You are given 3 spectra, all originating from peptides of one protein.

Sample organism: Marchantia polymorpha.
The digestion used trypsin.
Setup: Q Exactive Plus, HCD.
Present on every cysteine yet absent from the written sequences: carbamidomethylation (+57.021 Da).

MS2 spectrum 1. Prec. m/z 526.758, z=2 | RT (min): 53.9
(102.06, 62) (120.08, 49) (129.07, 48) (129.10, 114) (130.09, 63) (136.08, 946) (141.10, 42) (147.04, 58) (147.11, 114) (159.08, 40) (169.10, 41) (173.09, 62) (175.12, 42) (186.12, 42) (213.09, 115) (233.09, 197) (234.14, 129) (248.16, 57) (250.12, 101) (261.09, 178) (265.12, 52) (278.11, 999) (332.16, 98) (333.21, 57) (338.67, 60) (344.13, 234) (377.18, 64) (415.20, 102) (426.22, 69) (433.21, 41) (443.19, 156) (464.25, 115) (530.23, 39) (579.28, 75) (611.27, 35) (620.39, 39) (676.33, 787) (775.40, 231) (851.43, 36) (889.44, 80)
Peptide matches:
1) YNVPDMVSK [99%]
Matched peaks: 147.11 is y1; 234.14 is y2; 333.21 is y3; 464.25 is y4; 579.28 is y5; 676.33 is y6; 338.67 is y6 2+; 775.40 is y7; 889.44 is y8; 278.11 is b2; 377.18 is b3; 129.10 is y1-H2O; 130.09 is y1-NH3; 261.09 is b2-NH3; 250.12 is a2; 213.09 is int PD; 344.13 is int PDM; 443.19 is int VPDM; 530.23 is int PDMVS; 136.08 is imm(Y)

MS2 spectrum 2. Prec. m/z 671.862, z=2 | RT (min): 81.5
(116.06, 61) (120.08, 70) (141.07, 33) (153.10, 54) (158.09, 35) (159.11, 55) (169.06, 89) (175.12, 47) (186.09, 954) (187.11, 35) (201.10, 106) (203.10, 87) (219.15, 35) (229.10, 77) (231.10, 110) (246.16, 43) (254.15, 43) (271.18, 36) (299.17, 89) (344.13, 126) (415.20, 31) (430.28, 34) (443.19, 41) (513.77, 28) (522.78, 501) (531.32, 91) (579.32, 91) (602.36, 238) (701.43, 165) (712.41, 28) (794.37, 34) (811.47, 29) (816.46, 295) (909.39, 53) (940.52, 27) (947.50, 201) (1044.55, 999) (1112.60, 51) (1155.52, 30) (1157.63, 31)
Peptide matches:
1) ANLPMDVATAIAR [99%]
Matched peaks: 175.12 is y1; 246.16 is y2; 430.28 is y4; 531.32 is y5; 602.36 is y6; 701.43 is y7; 816.46 is y8; 947.50 is y9; 1044.55 is y10; 522.78 is y10 2+; 1157.63 is y11; 579.32 is y11 2+; 186.09 is b2; 299.17 is b3; 513.77 is y10-H2O 2+; 169.06 is b2-NH3; 158.09 is a2; 271.18 is a3; 201.10 is int PM-CO; 229.10 is int PM; 344.13 is int PMD; 443.19 is int PMDV
Probably mixed in: TEATEVFFAVTK [z=2] - 231.10 is b2; 712.41 is y6; 811.47 is y7; 940.52 is y8; 1112.60 is y10

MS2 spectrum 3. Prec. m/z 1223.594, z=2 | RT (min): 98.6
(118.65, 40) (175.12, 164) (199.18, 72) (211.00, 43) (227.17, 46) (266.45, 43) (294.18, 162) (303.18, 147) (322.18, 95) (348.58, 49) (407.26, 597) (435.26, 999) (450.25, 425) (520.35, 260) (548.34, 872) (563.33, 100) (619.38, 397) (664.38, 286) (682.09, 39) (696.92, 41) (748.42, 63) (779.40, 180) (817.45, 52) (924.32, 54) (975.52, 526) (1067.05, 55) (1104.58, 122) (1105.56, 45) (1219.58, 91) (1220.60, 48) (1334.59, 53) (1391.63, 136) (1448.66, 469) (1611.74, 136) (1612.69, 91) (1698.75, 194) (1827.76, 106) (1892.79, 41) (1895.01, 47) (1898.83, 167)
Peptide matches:
1) [Gln->pyro-Glu]-QPLLIAESYGGDDEPVDTIFQR [99%]
Matched peaks: 175.12 is y1; 303.18 is y2; 450.25 is y3; 563.33 is y4; 664.38 is y5; 779.40 is y6; 975.52 is y8; 1104.58 is y9; 1219.58 is y10; 1391.63 is y12; 1448.66 is y13; 1611.74 is y14; 1698.75 is y15; 1898.83 is y17; 322.18 is b3; 435.26 is b4; 548.34 is b5; 619.38 is b6; 748.42 is b7; 817.45 is b8-H2O; 294.18 is a3; 407.26 is a4; 520.35 is a5; 199.18 is int LL-CO; 227.17 is int LL

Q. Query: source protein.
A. Flavodoxin-like domain-containing protein (AXG93_4461s1430, A0A176WRJ6).

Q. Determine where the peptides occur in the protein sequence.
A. YNVPDMVSK (330-338), QPLLIAESYGGDDEPVDTIFQR (433-454), ANLPMDVATAIAR (503-515).

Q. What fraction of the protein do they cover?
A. In residues: 44 of 662, or 7%.